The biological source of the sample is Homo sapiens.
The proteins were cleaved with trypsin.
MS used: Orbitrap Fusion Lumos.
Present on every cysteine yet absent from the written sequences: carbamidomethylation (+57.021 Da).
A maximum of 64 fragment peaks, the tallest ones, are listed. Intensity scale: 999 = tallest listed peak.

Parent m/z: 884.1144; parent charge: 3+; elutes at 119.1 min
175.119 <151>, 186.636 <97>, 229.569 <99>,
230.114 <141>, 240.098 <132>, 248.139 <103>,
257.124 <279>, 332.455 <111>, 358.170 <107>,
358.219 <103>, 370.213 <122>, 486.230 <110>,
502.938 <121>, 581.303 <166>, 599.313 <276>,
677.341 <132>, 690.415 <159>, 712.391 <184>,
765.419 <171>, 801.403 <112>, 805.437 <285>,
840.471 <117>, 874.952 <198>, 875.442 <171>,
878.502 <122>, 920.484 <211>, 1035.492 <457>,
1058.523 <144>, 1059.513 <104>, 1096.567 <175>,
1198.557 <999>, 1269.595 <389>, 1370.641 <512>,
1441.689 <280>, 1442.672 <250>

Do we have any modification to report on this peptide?
No, none to report.

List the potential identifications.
{"TQQQLLQQQLATAYDDDTTSLLR": 0.99}

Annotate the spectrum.
y10 at 1198.557, y12 at 1370.641, y9 at 1035.492, y11 at 1269.595, y7 at 805.437, y13 at 1441.689, QQ internal at 257.124, b5 at 599.313, y8 at 920.484, b6 at 712.391, b9 at 1096.567, b5-18 at 581.303, y6 at 690.415, y1 at 175.119, b2 at 230.114, b7 at 840.471, b4 at 486.230, b3 at 358.170

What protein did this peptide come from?
Afadin- and alpha-actinin-binding protein (SSX2IP, Q9Y2D8), residues 399 to 421.

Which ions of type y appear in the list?
y1, y6, y7, y8, y9, y10, y11, y12 and y13.